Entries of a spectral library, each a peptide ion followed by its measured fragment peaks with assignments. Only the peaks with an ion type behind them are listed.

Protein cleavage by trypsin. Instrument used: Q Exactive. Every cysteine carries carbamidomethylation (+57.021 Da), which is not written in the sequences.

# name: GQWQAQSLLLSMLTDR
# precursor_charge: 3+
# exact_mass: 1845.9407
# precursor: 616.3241
101.071 ; intensité 80 [Q immonium]
104.054 ; intensité 138 [M immonium]
112.087 ; intensité 35 [R-NH3 immonium]
158.092 ; intensité 78 [a2]
159.092 ; intensité 416 [W immonium]
173.129 ; intensité 87 [int. SL-CO]
175.120 ; intensité 637 [y1]
186.088 ; intensité 251 [b2]
191.085 ; intensité 73 [int. SM-CO]
199.182 ; intensité 69 [int. LL-CO]
200.103 ; intensité 82 [int. QA]
201.124 ; intensité 103 [int. SL]
217.083 ; intensité 24 [int. TD]
219.080 ; intensité 116 [int. SM]
227.176 ; intensité 42 [int. LL]
273.120 ; intensité 86 [y2-NH3]
290.146 ; intensité 54 [y2]
296.198 ; intensité 27 [int. SLL-H2O]
314.153 ; intensité 54 [int. LSM-H2O]
314.208 ; intensité 48 [int. SLL]
315.146 ; intensité 203 [int. QW]
328.162 ; intensité 53 [int. QAQ]
329.181 ; intensité 24 [int. QSL]
332.166 ; intensité 44 [int. LSM]
372.168 ; intensité 46 [b3]
374.168 ; intensité 100 [y3-NH3]
386.185 ; intensité 54 [int. WQA]
391.194 ; intensité 217 [y3]
487.250 ; intensité 48 [y4-NH3]
500.226 ; intensité 28 [b4]
504.279 ; intensité 401 [y4]
514.243 ; intensité 45 [int. QWQA]
571.262 ; intensité 51 [b5]
635.321 ; intensité 299 [y5]
704.338 ; intensité 44 [y6-H2O]
722.351 ; intensité 999 [y6]
769.334 ; intensité 27 [b7-NH3]
786.357 ; intensité 28 [b7]
817.427 ; intensité 28 [y7-H2O]
835.434 ; intensité 584 [y7]
948.524 ; intensité 250 [y8]
1347.729 ; intensité 31 [y12]
//
Confidence: very strong